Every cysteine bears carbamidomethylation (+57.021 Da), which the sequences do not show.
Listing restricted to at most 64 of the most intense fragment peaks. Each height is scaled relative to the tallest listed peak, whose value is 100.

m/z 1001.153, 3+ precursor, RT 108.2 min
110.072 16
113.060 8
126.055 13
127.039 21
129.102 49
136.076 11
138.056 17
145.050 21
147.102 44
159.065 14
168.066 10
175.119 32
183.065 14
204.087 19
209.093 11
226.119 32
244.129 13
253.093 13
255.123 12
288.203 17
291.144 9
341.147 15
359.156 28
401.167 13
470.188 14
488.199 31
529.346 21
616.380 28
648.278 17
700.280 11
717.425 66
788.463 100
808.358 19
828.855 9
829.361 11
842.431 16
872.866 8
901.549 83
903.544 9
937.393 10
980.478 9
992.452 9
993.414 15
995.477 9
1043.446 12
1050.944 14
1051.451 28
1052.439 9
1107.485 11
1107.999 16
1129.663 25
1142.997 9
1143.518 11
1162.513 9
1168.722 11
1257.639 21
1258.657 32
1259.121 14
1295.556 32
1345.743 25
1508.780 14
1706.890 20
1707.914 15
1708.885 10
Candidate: DKDEPDTNKHDPTYSEEVLATSGALLR
Posterior probability: 99%
Chemical formula: C127H201N35O49
Theoretical neutral mass: 3000.4312 Da
Explained intensity: 63%
Bonds covered: 17 of 26
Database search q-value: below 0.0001
Precursor neutral mass: 3000.437 Da
Order not fixed by the main ion series: D1-K2, P5-D6, N8-K9, H10-D11, P12-T13, S15-E16, E17-V18, G23-L25
Peak labels: immonium H at 110.07, immonium Y at 136.08, y1 at 175.12, b2-H2O at 226.12, b2 at 244.13, internal HD at 253.09, y2 at 288.20, b3-H2O at 341.15, b3 at 359.16, b7++ at 401.17, b4-H2O at 470.19, b4 at 488.20, y5 at 529.35, y6 at 616.38, b11++ at 648.28, b6 at 700.28, y7 at 717.43, y8 at 788.46, b14++ at 828.86, b14++ isotope at 829.36, y9 at 901.55, precursor-NH3+++ at 995.48, b9 at 1043.45, b18++ at 1050.94, b18++ isotope at 1051.45, b19++ at 1107.49, y11 at 1129.66, b20++ at 1143.00, b10-H2O at 1162.51, y23++ at 1257.64, b11 at 1295.56, y13 at 1345.74, y14 at 1508.78, y16 at 1706.89

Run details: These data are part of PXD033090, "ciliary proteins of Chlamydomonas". Organism of origin: Chlamydomonas reinhardtii. The study asks how different transition zone proteins control the protein composition of cilia in Chlamydomonas reinhardtii. Cilia were isolated from wild type and three transition zone mutants (tctn1, cep290, nphp4) and profiled by label-free proteomics. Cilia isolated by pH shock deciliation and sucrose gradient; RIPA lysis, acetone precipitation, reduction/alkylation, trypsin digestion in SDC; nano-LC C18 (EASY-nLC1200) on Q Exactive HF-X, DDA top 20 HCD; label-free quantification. Sample details: strain: 21gr (CC-1690, mt+); genotype: wild type; material: cilia. Proteolytic enzyme: trypsin. Fragmentation: HCD.